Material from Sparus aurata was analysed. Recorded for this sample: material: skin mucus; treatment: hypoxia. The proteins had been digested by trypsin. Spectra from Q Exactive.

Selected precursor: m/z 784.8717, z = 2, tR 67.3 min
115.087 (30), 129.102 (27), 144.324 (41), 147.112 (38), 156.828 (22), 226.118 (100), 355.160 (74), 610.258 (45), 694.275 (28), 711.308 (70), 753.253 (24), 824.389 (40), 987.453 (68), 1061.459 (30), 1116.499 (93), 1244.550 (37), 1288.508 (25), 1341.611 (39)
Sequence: LNPQEYLTSTSC[+57.0215]R [0.99]
PTMs: carbamidomethylation on C12
Elemental formula: C65H105N19O24S
Matched intensity: 71%
Bonds covered: 7 of 12
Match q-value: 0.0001
Precursor neutral mass: 1567.729 Da
Interpreted peaks:
* 226.118 = int. PQ
* 355.160 = int. PQE
* 610.258 = y5
* 694.275 = y6-NH3
* 711.308 = y6
* 824.389 = y7
* 987.453 = y8
* 1116.499 = y9
* 1244.550 = y10
* 1341.611 = y11